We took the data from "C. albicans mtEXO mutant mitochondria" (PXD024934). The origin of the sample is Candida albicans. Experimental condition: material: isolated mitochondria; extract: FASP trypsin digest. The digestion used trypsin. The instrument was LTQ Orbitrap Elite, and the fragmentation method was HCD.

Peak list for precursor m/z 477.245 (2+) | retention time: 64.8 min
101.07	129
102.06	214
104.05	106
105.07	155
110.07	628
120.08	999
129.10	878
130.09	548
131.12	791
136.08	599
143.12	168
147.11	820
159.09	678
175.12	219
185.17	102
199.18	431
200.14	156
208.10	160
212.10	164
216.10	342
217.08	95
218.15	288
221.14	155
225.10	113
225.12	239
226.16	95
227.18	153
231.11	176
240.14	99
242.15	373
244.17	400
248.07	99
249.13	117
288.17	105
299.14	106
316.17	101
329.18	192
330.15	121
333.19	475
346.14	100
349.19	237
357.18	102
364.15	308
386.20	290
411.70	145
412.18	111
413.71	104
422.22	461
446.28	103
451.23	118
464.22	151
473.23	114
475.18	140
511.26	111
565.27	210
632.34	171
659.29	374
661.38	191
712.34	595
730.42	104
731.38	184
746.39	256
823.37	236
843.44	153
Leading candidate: LQFTDMAK (confidence 0.99)
Theoretical neutral mass: 952.4688 Da
Share of listed intensity explained: 39%
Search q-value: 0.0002
Source protein: Mitochondrial import inner membrane translocase subunit TIM22 (TIM22, A0A1D8PI78)
Protein positions: 90-97
Taxon: Candida albicans
Measured neutral mass: 952.475 Da
Residues whose order the peaks leave open: L1-Q2
Explained peaks:
120.08 → F immonium
129.10 → y1-H2O
147.11 → y1
712.34 → y6
130.09 → y1-NH3
242.15 → b2
364.15 → internal-FTD
218.15 → y2
225.12 → b2-NH3
349.19 → y3
823.37 → y7-NH3
565.27 → y5
200.14 → y2-H2O
464.22 → y4
411.70 → y7-H2O^2
101.07 → Q immonium
104.05 → M immonium
346.14 → internal-FTD-H2O